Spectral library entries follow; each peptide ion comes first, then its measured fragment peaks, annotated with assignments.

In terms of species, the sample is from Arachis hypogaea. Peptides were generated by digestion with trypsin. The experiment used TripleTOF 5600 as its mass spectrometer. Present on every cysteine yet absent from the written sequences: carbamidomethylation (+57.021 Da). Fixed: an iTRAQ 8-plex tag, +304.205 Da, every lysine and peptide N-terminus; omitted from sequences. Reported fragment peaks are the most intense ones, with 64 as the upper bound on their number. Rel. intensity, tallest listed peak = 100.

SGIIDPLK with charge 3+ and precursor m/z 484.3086
peak 129.10 4
peak 130.08 4
peak 139.09 5
peak 141.09 13
peak 143.10 11
peak 143.12 3
peak 145.10 13
peak 147.11 12
peak 149.11 4
peak 157.09 4
peak 159.10 4
peak 161.11 5
peak 163.11 3
peak 183.15 24
peak 185.09 12 <internal DP-28>
peak 196.06 6
peak 201.18 40
peak 203.18 13
peak 205.19 8
peak 211.14 5
peak 213.08 5 <internal DP>
peak 215.12 8
peak 219.19 28
peak 221.19 8
peak 223.20 4
peak 229.12 11
peak 231.08 3
peak 233.13 5
peak 297.16 3
peak 304.22 3
peak 305.20 5
peak 305.21 11 <intact tag>
peak 362.23 3
peak 364.24 3
peak 373.24 3
peak 374.23 19
peak 392.24 22 <b1>
peak 404.28 12
peak 419.25 4
peak 421.27 8 <a2>
peak 431.25 21 <b2-18>
peak 448.26 5
peak 449.27 100 <b2>
peak 450.32 3
peak 451.32 88 <y1>
peak 517.35 3
peak 517.36 7
peak 524.33 3
peak 534.35 44 <a3>
peak 535.34 5
peak 535.37 4
peak 562.35 84 <b3>
peak 562.37 13
peak 564.40 38 <y2>
peak 661.45 10
peak 661.46 40 <y3>
peak 662.47 3
peak 675.41 3
peak 675.43 13 <b4>
peak 737.51 4
peak 776.50 3
peak 790.43 4
peak 790.46 33 <b5>
peak 1065.69 5
Probability correct: 99%